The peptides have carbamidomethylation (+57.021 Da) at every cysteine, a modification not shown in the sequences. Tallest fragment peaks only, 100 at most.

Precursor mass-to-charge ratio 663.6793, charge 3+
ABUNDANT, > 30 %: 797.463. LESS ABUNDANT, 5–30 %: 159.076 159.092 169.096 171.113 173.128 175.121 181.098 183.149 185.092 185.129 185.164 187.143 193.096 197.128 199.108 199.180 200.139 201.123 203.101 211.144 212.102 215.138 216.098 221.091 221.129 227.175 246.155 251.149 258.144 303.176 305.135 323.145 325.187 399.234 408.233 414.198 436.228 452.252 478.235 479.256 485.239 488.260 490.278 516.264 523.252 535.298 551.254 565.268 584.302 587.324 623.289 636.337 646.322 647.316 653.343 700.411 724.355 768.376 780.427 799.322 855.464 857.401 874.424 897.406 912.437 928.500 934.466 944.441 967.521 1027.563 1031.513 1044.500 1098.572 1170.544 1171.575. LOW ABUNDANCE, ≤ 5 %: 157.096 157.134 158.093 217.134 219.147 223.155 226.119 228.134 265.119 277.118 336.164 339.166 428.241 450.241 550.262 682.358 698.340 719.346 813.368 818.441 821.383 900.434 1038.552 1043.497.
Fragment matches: y1 175.121, y2 246.155, y4 488.260, y5 587.324, y6 700.411, y7 797.463, y7(2+) 399.234, y8 928.500, y9 1027.563, b2 221.091, b5 478.235, y1-NH3 158.093, y7-NH3 780.427, b10-H2O 944.441, b11-H2O 1043.497, b11-NH3 1044.500, a2 193.096, int VGT 258.144, int PTSQ 414.198, int PTSQAV 584.302
Proposed peptide: GYVGTPTSQAVMPLVNQAR, firm, 99%
PTMs: none
Molecular formula: C86H141N25O27S
Precursor mass error: +0.6 ppm
Explained intensity: 36%
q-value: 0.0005
Organism: Cupriavidus metallidurans
Precursor neutral mass: 1988.016 Da
Order not fixed by the main ion series: G1-Y2, V3-T5, P6-A10, N16-Q17

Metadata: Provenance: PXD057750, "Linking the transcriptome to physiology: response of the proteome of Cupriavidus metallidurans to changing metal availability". Organism: Cupriavidus metallidurans CH34. Experimental condition: medium: Tris-buffered mineral salt medium with sodium gluconate. enzyme=trypsin. These are HCD spectra acquired on Orbitrap Exploris 480.